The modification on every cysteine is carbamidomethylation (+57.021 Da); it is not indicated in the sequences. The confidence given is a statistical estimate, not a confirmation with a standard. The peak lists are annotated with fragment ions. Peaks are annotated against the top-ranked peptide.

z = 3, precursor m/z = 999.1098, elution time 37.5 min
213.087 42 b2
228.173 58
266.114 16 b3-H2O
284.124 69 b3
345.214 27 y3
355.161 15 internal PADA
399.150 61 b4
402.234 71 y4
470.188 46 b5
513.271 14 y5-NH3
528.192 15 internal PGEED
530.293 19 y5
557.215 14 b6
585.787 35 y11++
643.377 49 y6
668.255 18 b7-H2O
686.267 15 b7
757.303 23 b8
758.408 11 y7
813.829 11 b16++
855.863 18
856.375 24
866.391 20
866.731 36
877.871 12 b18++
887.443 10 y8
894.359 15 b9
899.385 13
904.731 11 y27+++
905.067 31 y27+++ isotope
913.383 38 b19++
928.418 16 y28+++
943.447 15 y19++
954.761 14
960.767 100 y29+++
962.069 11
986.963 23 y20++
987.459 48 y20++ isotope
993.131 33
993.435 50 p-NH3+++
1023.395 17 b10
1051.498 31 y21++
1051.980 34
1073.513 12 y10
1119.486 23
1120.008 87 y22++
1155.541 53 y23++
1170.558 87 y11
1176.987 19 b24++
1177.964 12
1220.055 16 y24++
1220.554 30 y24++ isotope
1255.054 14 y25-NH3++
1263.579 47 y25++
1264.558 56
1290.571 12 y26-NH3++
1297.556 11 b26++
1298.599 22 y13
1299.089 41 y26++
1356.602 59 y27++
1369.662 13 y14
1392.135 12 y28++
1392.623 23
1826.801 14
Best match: DPADASEAHESSSRGEAGAPGEEDIQGPTK, 0.99
Formula: C120H187N37O53
Theoretical neutral mass: 2994.3075 Da
Precursor error: +0.0 ppm
Explained intensity: 80%
Cleavages seen: 22 of 29
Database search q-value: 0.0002
Source protein: Secretogranin-1 (CHGB, P05060)
Position in protein: 88-117
Species: Homo sapiens
Measured neutral mass: 2994.308 Da
Order not fixed by the main ion series: S12-E16, G21-E22, P28-K30

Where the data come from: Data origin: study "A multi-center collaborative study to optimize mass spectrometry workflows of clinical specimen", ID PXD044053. This one is from Homo sapiens. Protease for the digest: trypsin. Fragmentation technique: HCD.